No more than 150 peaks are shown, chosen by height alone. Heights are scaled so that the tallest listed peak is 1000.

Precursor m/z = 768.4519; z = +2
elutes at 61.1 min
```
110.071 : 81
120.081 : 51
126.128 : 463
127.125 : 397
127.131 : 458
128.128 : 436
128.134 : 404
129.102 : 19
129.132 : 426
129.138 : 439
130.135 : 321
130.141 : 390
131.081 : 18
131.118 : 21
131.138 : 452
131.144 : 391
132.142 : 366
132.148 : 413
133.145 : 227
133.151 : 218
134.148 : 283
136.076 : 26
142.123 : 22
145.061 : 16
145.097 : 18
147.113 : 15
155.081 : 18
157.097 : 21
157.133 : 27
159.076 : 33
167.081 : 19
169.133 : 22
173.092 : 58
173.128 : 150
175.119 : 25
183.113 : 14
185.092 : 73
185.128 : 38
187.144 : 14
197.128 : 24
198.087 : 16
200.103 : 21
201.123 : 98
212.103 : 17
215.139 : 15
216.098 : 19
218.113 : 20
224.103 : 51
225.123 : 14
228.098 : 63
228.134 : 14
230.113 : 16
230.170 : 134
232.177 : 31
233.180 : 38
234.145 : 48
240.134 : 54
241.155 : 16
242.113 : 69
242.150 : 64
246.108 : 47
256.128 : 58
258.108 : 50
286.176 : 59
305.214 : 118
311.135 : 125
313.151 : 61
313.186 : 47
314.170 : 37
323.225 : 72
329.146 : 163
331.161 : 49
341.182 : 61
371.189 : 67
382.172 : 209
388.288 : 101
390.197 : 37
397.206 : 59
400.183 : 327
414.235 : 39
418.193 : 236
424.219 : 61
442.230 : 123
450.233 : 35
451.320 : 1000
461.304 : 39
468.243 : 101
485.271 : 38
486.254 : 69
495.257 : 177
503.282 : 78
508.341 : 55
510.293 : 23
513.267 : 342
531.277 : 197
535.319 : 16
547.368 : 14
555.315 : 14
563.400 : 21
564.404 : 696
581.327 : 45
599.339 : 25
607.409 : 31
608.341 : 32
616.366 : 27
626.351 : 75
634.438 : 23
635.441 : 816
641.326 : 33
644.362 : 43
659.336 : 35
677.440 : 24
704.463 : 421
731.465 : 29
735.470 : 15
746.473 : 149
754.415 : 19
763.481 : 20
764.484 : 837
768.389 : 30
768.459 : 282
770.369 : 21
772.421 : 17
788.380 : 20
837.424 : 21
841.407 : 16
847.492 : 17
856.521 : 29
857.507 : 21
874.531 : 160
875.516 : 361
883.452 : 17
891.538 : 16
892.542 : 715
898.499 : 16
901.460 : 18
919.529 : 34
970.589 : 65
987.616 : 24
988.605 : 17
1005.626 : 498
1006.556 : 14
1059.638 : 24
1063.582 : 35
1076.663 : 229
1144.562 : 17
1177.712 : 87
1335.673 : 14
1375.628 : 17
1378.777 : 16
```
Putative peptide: ISGTTALQEALK[TMTpro] [secure, 99%]
Modified residues: a TMTpro tag on K12; Formula: C61[13C]7H119N15[15N]2O22; Explained intensity: 77%; Bonds covered: 9 of 11; Neutral mass: 1534.889 Da; Order not shown by the fragments: I1-S2, G3-T4
Ion assignments: 126.128 reporter; 127.125 reporter; 127.131 reporter; 128.128 reporter; 128.134 reporter; 129.132 reporter; 129.138 reporter; 130.135 reporter; 130.141 reporter; 131.081 int. GT-CO; 131.138 reporter; 131.144 reporter; 132.142 reporter; 132.148 reporter; 133.145 reporter; 133.151 reporter; 134.148 reporter; 145.061 int. SG; 145.097 int. TA-CO; 155.081 int. TA-H2O; 157.133 int. AL-CO; 159.076 int. GT; 173.092 int. TA; 173.128 a2; 183.113 b2-H2O; 185.128 int. AL; 201.123 b2; 228.098 int. SGT-H2O; 230.113 int. QE-CO; 240.134 b3-H2O; 242.150 int. LQ; 246.108 int. SGT; 258.108 int. QE; 286.176 int. TAL; 305.214 tag ion; 311.135 int. QEA-H2O; 313.186 int. ALQ; 314.170 int. EAL; 329.146 int. QEA; 331.161 int. GTTA; 341.182 b4-H2O; 414.235 int. TALQ; 442.230 b5-H2O; 451.320 y1; 503.282 a6; 513.267 b6-H2O; 531.277 b6; 564.404 y2; 616.366 a7; 626.351 b7-H2O; 635.441 y3; 644.362 b7; 746.473 y4-H2O; 754.415 b8-H2O; 764.484 y4; 772.421 b8; 874.531 y5-H2O; 875.516 y5-NH3; 883.452 b9-H2O; 892.542 y5; 901.460 b9; 987.616 y6-H2O; 988.605 y6-NH3; 1005.626 y6; 1059.638 y7-NH3; 1076.663 y7; 1177.712 y8

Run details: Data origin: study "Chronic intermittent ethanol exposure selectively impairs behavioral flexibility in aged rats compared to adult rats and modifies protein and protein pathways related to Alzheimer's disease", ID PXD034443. Sample organism: Rattus norvegicus. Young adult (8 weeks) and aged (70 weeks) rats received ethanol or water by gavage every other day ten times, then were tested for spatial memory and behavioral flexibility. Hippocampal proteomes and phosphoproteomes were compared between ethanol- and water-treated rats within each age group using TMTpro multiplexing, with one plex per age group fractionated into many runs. Sample conditions: material: hippocampus; time: young adult (8 weeks old at start); tmt mix: ethanol gavage and water gavage rats; fraction: 21. Proteins were digested with trypsin. Run on Q Exactive HF.